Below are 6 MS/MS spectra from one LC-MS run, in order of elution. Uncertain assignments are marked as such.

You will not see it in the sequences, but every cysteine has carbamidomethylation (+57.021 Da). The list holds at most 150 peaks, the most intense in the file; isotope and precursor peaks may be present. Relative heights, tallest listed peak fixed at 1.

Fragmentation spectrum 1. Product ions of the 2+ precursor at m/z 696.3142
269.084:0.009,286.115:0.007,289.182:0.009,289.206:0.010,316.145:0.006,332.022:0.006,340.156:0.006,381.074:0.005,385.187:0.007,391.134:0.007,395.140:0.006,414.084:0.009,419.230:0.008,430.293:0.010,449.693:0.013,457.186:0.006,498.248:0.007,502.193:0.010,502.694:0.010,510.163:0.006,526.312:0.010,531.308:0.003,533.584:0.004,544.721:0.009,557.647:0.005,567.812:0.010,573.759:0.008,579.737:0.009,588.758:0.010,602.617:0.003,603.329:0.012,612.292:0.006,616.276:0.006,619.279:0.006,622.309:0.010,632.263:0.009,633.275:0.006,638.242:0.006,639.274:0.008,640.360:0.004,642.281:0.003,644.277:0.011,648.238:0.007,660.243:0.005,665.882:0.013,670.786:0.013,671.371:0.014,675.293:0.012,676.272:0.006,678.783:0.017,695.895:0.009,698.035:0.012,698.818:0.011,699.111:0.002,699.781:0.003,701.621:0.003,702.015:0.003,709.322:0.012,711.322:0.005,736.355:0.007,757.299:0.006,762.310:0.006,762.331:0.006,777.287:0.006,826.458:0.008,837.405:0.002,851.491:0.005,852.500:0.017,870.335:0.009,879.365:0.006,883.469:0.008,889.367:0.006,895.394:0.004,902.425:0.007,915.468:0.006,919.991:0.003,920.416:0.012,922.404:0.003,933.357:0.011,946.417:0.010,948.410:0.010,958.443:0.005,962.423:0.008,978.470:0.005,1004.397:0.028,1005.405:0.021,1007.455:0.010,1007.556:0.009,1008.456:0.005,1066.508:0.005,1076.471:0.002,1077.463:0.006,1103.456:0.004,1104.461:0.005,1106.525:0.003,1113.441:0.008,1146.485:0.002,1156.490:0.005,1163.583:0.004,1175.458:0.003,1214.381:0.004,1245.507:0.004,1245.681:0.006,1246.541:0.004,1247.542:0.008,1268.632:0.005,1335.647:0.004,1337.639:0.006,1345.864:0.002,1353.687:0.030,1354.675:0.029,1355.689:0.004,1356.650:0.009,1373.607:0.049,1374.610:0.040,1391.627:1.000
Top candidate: NNGVSPNPDAVAAK + a potassium ion in place of a proton (+37.956 Da) (site open) - 40%
Peak labels: [(1391.627, "prec"), (1004.397, "b10"), (1005.405, "b10 M+1"), (920.416, "y9"), (709.322, "y7"), (933.357, "b9"), (1007.455, "y10"), (269.084, "b3-NH3"), (289.182, "y3"), (573.759, "y12-NH3 2+"), (385.187, "b4"), (902.425, "y9-H2O"), (286.115, "b3"), (1156.490, "b12-H2O"), (1104.461, "b11 M+1"), (1008.456, "y10 M+1"), (1245.507, "b13"), (1103.456, "b11"), (1106.525, "y11")]

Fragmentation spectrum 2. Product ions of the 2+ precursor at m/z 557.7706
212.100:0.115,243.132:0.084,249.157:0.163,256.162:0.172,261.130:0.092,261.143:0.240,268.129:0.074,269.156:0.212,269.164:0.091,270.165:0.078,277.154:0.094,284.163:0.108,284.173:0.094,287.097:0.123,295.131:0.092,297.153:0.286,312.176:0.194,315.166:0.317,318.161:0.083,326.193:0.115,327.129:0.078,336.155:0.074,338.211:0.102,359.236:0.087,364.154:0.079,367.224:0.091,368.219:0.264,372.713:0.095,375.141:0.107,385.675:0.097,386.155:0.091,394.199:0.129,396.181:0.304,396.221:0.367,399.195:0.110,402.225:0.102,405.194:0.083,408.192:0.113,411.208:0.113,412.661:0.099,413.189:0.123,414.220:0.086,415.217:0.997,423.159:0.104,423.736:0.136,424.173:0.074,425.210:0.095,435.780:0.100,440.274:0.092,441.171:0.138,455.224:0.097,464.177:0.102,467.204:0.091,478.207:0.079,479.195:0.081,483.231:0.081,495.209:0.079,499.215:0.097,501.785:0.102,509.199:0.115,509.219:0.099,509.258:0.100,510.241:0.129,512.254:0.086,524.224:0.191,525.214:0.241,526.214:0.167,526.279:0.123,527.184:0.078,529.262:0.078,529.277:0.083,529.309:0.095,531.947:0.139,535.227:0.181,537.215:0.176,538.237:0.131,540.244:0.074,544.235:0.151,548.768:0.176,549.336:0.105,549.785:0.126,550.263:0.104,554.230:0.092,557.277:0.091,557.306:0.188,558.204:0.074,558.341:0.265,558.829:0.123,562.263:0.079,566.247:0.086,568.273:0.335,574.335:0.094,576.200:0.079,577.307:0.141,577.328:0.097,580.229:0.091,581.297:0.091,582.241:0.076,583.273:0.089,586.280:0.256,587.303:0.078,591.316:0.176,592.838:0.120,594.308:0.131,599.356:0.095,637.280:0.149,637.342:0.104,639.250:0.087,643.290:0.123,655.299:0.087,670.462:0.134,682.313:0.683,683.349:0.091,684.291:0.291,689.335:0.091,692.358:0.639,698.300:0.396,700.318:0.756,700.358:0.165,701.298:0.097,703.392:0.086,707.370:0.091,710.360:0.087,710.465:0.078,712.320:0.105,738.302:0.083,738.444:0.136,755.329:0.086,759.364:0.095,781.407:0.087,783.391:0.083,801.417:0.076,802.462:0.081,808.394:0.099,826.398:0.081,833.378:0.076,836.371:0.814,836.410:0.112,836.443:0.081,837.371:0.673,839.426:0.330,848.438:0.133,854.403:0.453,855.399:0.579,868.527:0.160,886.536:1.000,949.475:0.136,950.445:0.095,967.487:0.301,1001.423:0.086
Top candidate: GVGTVGDNPGLE - 99%
Precursor mass error: -3.2 ppm
Cleavages seen: 7 of 11
Protein's organism: Caulobacter vibrioides
Cleavage: one end was not made by the enzyme
Peak labels: [(415.217, "y4"), (836.371, "b10-H2O"), (700.318, "b8"), (682.313, "b8-H2O"), (837.371, "b10-H2O M+1"), (854.403, "b10"), (396.221, "b5-H2O"), (568.273, "b7-H2O"), (315.166, "b4"), (967.487, "b11"), (684.291, "y7-NH3"), (297.153, "b4-H2O"), (586.280, "b7"), (261.143, "y2"), (548.768, "prec-H2O 2+"), (949.475, "b11-H2O"), (287.097, "internal GDN"), (701.298, "y7"), (950.445, "b11-NH3"), (243.132, "y2-H2O"), (318.161, "y3"), (826.398, "a10"), (327.129, "internal DNP"), (529.262, "y5")]

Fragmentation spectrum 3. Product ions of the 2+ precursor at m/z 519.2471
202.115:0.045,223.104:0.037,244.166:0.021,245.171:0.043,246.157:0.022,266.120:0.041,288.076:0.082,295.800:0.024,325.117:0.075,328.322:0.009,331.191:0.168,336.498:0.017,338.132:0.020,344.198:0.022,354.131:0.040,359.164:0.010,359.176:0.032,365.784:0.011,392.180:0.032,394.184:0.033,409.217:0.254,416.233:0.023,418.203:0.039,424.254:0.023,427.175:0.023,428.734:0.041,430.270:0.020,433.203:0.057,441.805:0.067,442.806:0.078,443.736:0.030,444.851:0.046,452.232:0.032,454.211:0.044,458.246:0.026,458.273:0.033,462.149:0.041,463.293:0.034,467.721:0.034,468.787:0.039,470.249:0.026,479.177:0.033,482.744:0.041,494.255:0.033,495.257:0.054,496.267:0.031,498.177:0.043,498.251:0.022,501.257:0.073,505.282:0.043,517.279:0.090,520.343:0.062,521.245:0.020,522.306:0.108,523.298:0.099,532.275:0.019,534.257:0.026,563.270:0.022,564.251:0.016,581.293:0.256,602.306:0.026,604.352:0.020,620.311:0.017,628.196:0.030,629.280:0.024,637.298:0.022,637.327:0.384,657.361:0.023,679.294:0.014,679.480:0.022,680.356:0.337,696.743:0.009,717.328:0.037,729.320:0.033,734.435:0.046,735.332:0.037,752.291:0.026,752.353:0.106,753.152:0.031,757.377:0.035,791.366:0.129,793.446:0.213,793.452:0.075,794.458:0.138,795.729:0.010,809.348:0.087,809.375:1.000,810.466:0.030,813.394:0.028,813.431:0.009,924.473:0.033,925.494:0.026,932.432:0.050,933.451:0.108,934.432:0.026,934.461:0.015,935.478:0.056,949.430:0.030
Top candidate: DLGDDLYAR - 99%
Precursor mass error: -2.8 ppm
Cleavages seen: 6 of 8
Protein's organism: Caulobacter vibrioides
Cleavage: one end was not made by the enzyme
Peak labels: [(809.375, "y7"), (637.327, "y5"), (409.217, "y3"), (791.366, "y7-H2O"), (522.306, "y4"), (752.353, "y6"), (498.177, "b5-H2O"), (735.332, "y6-NH3"), (392.180, "internal DLY"), (629.280, "b6"), (246.157, "y2")]

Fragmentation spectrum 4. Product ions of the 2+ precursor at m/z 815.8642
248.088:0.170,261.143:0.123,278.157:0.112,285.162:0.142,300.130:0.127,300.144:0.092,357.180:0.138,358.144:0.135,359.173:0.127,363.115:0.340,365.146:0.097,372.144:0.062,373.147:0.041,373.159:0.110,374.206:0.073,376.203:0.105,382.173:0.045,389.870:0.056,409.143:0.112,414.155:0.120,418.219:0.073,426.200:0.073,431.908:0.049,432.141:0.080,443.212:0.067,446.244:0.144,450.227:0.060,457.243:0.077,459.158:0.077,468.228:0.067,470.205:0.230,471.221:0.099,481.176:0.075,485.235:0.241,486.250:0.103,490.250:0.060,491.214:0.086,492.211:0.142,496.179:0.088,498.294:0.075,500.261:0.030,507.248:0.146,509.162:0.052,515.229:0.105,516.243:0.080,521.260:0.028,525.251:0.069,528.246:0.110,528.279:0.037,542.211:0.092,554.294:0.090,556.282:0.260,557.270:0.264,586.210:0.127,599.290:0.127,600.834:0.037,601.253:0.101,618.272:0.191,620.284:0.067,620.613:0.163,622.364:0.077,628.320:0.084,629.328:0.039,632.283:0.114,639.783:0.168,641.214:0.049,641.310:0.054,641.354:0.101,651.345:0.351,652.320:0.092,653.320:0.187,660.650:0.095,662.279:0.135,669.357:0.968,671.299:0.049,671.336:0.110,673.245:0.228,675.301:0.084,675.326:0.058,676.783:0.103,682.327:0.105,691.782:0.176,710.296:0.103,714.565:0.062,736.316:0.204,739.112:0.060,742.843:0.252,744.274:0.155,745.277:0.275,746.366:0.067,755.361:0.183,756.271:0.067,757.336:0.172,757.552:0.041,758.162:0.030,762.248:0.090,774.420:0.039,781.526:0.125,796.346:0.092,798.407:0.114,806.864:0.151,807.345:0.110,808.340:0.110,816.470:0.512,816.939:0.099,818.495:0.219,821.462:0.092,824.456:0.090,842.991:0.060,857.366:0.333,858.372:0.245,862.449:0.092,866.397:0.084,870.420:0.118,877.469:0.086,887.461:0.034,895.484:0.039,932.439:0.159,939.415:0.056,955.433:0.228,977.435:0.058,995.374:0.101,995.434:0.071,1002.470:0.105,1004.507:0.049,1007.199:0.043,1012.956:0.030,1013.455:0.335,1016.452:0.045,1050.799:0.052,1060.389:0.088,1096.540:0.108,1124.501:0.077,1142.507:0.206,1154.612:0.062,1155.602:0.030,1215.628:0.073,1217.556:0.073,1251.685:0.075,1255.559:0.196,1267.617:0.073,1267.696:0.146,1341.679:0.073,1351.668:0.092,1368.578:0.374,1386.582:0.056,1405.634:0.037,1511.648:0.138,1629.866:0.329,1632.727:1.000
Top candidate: MLMNQGVIASHDGEE - 99%
Precursor mass error: +0.7 ppm
Cleavages seen: 8 of 14
Protein's organism: Caulobacter vibrioides
Cleavage: one end was not made by the enzyme
Peak labels: [(1368.578, "y13-H2O"), (1013.455, "y10"), (857.366, "y8"), (858.372, "y8 M+1"), (673.245, "y6"), (1255.559, "y12"), (618.272, "b5"), (757.336, "b7-NH3"), (744.274, "y7"), (806.864, "prec-H2O 2+"), (586.210, "y5"), (870.420, "b8-NH3"), (807.345, "prec-NH3 2+"), (601.253, "b5-NH3"), (675.301, "b6"), (1124.501, "y11-NH3"), (995.434, "y10-H2O"), (1386.582, "y13"), (887.461, "b8")]

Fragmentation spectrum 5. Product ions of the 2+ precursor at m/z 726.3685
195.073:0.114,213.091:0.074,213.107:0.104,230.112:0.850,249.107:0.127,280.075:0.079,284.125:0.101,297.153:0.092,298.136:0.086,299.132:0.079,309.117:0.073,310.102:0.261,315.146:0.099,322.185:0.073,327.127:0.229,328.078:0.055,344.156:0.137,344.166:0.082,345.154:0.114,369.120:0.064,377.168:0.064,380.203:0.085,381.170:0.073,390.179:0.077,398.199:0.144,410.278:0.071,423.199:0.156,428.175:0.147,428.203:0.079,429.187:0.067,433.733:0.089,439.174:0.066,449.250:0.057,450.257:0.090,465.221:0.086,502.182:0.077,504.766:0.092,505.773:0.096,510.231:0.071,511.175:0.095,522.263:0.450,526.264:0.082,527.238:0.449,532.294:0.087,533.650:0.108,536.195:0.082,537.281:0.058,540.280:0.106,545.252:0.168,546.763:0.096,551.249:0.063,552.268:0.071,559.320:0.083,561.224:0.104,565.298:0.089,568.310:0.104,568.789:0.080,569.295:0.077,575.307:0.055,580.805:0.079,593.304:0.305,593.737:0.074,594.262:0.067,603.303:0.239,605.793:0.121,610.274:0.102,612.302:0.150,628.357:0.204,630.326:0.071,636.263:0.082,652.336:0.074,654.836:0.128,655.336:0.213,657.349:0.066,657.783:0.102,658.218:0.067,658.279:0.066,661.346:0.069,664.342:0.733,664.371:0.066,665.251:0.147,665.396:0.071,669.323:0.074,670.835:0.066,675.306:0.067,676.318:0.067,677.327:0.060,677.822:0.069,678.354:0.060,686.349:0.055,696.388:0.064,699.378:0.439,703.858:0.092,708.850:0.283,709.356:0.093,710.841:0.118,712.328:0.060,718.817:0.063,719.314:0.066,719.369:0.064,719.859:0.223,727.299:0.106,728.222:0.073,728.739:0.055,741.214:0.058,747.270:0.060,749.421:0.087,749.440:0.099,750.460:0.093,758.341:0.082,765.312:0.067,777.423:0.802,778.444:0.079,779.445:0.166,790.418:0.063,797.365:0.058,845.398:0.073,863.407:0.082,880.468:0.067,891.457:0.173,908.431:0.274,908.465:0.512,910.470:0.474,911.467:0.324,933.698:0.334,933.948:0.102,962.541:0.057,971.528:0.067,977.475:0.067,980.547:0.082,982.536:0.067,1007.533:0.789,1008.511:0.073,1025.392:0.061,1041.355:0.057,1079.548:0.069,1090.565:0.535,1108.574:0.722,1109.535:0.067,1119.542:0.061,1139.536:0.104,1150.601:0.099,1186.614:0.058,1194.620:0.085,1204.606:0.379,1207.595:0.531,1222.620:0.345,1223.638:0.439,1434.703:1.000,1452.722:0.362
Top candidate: LGDHVAAIMVTNPN - 99%
Precursor mass error: -1.0 ppm
Cleavages seen: 9 of 13
Protein's organism: Caulobacter vibrioides
Cleavage: one end was not made by the enzyme
Peak labels: [(230.112, "y2"), (777.423, "b8"), (1007.533, "b10"), (664.342, "b7"), (1108.574, "b11"), (1090.565, "b11-H2O"), (908.465, "b9"), (522.263, "b5"), (527.238, "y5-NH3"), (1204.606, "b12-H2O"), (1222.620, "b12"), (593.304, "b6"), (603.303, "b12-NH3 2+"), (327.127, "y3-NH3"), (423.199, "b4"), (428.175, "y4-NH3"), (344.156, "y3"), (1194.620, "a12"), (526.264, "y5-H2O"), (213.091, "y2-NH3"), (675.306, "y6"), (880.468, "a9")]

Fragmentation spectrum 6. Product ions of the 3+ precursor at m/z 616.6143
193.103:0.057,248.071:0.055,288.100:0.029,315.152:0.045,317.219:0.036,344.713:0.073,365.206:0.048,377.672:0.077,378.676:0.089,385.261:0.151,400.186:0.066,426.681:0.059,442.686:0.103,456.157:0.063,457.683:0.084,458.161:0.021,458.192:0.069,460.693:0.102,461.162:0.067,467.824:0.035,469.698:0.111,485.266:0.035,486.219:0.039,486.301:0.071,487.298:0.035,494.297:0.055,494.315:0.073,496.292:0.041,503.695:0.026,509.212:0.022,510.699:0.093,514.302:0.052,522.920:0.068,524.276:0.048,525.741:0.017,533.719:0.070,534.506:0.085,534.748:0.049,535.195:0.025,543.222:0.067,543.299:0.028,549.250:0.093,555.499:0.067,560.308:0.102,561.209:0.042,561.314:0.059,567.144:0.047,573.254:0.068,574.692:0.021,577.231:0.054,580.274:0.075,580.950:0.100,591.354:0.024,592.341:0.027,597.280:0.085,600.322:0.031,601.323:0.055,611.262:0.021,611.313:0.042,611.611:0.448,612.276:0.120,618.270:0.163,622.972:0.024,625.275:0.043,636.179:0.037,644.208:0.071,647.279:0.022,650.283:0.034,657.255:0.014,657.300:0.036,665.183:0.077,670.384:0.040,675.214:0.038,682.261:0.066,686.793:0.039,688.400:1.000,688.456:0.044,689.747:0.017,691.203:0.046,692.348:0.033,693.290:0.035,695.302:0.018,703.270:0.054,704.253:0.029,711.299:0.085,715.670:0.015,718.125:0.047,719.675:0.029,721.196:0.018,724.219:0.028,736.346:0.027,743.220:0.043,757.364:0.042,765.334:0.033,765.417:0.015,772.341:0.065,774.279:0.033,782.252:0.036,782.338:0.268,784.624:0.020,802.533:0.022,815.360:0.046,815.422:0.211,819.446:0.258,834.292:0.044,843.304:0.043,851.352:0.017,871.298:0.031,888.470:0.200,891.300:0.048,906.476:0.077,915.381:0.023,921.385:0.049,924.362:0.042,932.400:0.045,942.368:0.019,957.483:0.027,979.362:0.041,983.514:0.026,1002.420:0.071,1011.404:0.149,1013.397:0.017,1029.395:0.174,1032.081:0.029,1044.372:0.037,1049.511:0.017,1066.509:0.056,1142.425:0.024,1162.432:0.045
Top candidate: AGVHSGDSACSMPPFSLK - 90%
Precursor mass error: -7.1 ppm
Cleavages seen: 7 of 17
Protein's organism: Caulobacter vibrioides
Cleavage: one end was not made by the enzyme
Peak labels: [(688.400, "y6"), (782.338, "b9"), (819.446, "y7"), (888.470, "y8-H2O"), (1029.395, "b11"), (1011.404, "b11-H2O"), (711.299, "b8"), (906.476, "y8"), (1066.509, "y9"), (494.297, "y4"), (924.362, "b10-H2O"), (670.384, "y6-H2O"), (693.290, "b8-H2O"), (591.354, "y5"), (1142.425, "b12-H2O"), (942.368, "b10")]

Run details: Material from Caulobacter vibrioides NA1000 was analysed. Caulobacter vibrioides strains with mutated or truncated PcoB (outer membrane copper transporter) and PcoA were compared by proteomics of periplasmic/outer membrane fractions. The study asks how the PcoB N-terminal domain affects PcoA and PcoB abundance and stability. Sample details: strain: NA1000; medium: PYE. Proteins were digested with trypsin. The measurements were made on timsTOF Pro.